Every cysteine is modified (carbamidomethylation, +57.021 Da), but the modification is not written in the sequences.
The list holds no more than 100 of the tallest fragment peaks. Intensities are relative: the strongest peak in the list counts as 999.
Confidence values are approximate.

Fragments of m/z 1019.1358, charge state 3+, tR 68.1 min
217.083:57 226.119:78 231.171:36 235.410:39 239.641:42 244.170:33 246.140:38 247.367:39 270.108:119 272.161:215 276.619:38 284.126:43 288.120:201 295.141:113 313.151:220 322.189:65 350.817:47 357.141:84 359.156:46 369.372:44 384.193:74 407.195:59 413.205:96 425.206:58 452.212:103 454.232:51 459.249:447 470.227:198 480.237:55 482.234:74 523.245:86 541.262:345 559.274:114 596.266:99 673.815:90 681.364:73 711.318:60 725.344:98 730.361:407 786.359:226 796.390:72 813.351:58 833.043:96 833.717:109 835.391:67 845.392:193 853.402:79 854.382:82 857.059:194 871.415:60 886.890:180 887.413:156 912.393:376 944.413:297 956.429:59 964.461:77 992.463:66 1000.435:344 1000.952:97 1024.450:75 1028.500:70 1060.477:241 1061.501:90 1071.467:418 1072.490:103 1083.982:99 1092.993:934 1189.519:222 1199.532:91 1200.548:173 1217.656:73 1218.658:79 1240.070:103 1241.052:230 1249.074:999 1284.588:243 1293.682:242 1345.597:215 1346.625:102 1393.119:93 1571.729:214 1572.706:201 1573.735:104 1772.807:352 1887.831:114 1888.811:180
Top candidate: SLASEAPSQPSLN[+0.9840]GGSPEGVESQDGVDHFR (secure, 99%)
Calculated monoisotopic mass: 3054.3803 Da | Error: +1.7 ppm | Matched intensity: 62% | Cleavages seen: 16 of 29 | Source protein: DNA-binding protein SMUBP-2 (IGHMBP2, P38935) | Residues: 701-730 | Species: Homo sapiens | Measured neutral mass: 3054.386 Da | Residues whose order the peaks leave open: S1-A3, S4-E5, S8-Q9, P10-S11, G14-S16, P17-E18, G19-V20, S22-Q23, G25-D27, F29-R30
Peaks accounted for:
m/z 217.083: SE internal
m/z 226.119: QP internal
m/z 244.170: a3+
m/z 270.108: ASE-H2O internal
m/z 272.161: b3+
m/z 284.126: PEG internal
m/z 288.120: ASE internal
m/z 295.141: PSQ-H2O internal
m/z 313.151: PSQ internal
m/z 322.189: y2+
m/z 359.156: ASEA internal
m/z 413.205: PSLN[+0.9840] internal
m/z 459.249: y3+
m/z 470.227: b5-H2O+
m/z 541.262: b6-H2O+
m/z 559.274: b6+
m/z 725.344: b8-H2O+
m/z 730.361: y6+
m/z 786.359: y14++
m/z 845.392: y7+
m/z 853.402: b9-H2O+
m/z 854.382: b9-NH3+
m/z 871.415: b9+
m/z 886.890: y17++
m/z 944.413: y18++
m/z 956.429: y8-NH3+
m/z 1000.952: y19++
m/z 1060.477: y9+
m/z 1083.982: y21-H2O++
m/z 1092.993: y21++
m/z 1189.519: y10+
m/z 1200.548: y23++
m/z 1240.070: y24-H2O++
m/z 1249.074: y24++
m/z 1284.588: y25++
m/z 1345.597: y12+
m/z 1571.729: y14+
m/z 1772.807: y17+
m/z 1887.831: y18+

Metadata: The biological material was derived from Homo sapiens. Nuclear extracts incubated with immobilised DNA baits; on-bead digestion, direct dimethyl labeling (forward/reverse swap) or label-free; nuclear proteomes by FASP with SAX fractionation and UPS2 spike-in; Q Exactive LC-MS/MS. The sample: method: label-free. Enzyme used for proteolysis: trypsin. Peptides were fragmented with HCD.